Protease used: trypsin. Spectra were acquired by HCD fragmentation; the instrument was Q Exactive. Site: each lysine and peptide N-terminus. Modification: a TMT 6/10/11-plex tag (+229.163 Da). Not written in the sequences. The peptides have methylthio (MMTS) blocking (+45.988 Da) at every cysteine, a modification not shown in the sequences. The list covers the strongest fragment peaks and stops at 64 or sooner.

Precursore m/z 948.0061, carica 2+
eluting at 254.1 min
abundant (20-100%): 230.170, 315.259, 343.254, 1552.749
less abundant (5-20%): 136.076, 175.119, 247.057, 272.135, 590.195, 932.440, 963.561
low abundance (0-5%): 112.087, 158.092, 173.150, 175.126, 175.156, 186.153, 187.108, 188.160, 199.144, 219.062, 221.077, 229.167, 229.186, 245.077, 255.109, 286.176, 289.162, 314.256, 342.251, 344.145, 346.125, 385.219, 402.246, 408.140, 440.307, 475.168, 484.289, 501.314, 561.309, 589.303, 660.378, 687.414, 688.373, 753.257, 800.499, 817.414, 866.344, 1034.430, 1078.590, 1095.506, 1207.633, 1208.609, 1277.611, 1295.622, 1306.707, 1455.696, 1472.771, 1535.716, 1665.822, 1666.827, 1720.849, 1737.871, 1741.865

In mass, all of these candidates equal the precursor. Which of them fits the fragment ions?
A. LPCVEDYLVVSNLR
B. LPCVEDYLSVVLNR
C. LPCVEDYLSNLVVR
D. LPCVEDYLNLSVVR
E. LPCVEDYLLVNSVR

B
Matched b and y fragment ions: 18 for A, 20 for B, 18 for C, 17 for D and 17 for E.

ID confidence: confident
Peak annotations: intact tag = 230.17, a1 = 315.26, b1 = 343.25, y13 = 1552.75, y8 = 963.56, y1 = 175.12, imm. Y = 136.08, b6 = 932.44, internal-PCVED = 590.20, internal-PC = 247.06, y2-NH3 = 272.14, y9 = 1078.59, internal-PC-CO = 219.06, y10 = 1207.63, internal-PCVE = 475.17, y3 = 402.25, y6 = 687.41, internal-PCV = 346.13, b7 = 1095.51, b3 = 589.30, imm. R-NH3 = 112.09, y4 = 501.31, b4 = 688.37, y7 = 800.50, y11 = 1306.71, internal-PCVEDY = 753.26, y1-NH3 = 158.09, y12 = 1455.70, internal-ED = 245.08, y2 = 289.16, y3-NH3 = 385.22, b5 = 817.41, internal-VV = 199.14, b9 = 1295.62, internal-EDY = 408.14, a3 = 561.31, b9-H2O = 1277.61, internal-SV = 187.11, a4 = 660.38, internal-VED = 344.15, internal-SVV = 286.18, b2 = 440.31, y4-NH3 = 484.29, y13-NH3 = 1535.72